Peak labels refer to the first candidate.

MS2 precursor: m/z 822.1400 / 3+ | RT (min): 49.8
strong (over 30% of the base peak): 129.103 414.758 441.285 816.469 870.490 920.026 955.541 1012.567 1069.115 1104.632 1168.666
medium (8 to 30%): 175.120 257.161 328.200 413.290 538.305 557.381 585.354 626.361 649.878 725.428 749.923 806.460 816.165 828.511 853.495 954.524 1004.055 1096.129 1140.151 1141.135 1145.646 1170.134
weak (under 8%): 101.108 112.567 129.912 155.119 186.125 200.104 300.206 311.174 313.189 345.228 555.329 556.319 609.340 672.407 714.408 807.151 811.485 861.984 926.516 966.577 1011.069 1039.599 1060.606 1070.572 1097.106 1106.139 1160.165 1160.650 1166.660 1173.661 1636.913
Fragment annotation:
y18++ 1012.567
y22++ 1168.666
precursor-NH3+++ 816.469
y17++ 955.541
y19++ 1069.115
y16++ 920.026
y7++ 414.758
y15++ 870.490
y20++ 1104.632
b5+ 441.285
b4+ 328.200
y1+ 175.120
y5+ 557.381
y21++ 1140.151
y10++ 585.354
b18++ 954.524
b3+ 257.161
y11++ 649.878
a5+ 413.290
y14++ 806.460
y13++ 749.923
b7+ 626.361
y7+ 828.511
b8+ 725.428
b22++ 1145.646
b6-NH3+ 538.305
b21++ 1096.129
y18-NH3++ 1004.055
b9+ 853.495
b20++ 1060.606
b6+ 555.329
b2+ 186.125
y8-NH3+ 926.516
y15-NH3++ 861.984
GAA internal 200.104
a4+ 300.206
b16+ 1636.913
b12+ 1166.660
b7-NH3+ 609.340
QIA internal 313.189
b19++ 1011.069
b4-NH3+ 311.174
y22-NH3++ 1160.165
y6+ 672.407
y7-NH3+ 811.485
y3+ 345.228
a1+ 101.108
y9-NH3+ 1039.599
y12++ 714.408
b10+ 966.577
Top hit: KGAALNAVQIAEELIDRDLVAVR (very high, 99%)
Modified residues: none
Chemical formula: C107H186N32O34
Calculated mass: 2463.3809 Da
Precursor mass error: +7.0 ppm
Cleavages seen: 20 of 22
Taxon: Nitratidesulfovibrio vulgaris
Measured neutral mass: 2463.398 Da
Order not shown by the fragments: L14-D16

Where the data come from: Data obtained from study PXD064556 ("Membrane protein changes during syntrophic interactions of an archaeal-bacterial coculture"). The study's record names Nitratidesulfovibrio vulgaris str. Hildenborough and Methanococcus maripaludis S2. Sample conditions: material: whole cells; medium: CCMA medium, anaerobic, 37 °C; time: stationary phase. Protease used: trypsin. Recorded with HCD fragmentation (instrument: Orbitrap Exploris 480).